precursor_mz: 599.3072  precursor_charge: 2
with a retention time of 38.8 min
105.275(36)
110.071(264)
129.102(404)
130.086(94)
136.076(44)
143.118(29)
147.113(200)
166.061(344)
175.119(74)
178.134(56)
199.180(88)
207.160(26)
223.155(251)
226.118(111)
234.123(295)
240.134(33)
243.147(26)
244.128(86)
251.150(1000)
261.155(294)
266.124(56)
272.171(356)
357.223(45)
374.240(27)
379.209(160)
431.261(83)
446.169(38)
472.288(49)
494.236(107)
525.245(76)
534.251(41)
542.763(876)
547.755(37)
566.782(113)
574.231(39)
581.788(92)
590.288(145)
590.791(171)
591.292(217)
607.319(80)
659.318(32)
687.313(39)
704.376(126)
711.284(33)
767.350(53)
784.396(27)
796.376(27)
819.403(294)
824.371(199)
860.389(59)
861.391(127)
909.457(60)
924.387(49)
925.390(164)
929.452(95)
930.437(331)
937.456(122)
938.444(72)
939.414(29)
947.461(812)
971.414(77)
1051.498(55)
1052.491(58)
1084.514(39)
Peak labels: y1 at 147.11 | y2 at 261.16 | y3 at 374.24 | y4 at 431.26 | y5 at 591.29 | y6 at 704.38 | y7 at 819.40 | y8 at 947.46 | y9 at 1084.51 | y9++ at 542.76 | b2 at 251.15 | b3 at 379.21 | b4 at 494.24 | b5 at 607.32 | b6 at 767.35 | b7 at 824.37 | b8 at 937.46 | b9 at 1051.50 | y1-H2O at 129.10 | y1-NH3 at 130.09 | y2-H2O at 243.15 | y2-NH3 at 244.13 | y8-H2O at 929.45 | y8-NH3 at 930.44 | y9-NH3++ at 534.25 | b5-NH3 at 590.29 | a2 at 223.16 | a7 at 796.38 | a8 at 909.46 | precursor-NH3++ at 590.79 | int. HQ at 266.12 | int. DIC[Carbamidomethyl]G at 446.17 | immonium H at 110.07
Assignment: LHQDIC[Carbamidomethyl]GINK (very strong)
Molecular formula: C50H84N16O16S; Intensity explained: 72%; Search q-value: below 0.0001

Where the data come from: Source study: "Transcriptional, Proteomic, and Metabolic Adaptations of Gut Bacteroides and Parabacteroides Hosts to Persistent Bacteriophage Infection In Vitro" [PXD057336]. Cleavage enzyme: trypsin. Measured on Orbitrap Exploris 480 (HCD).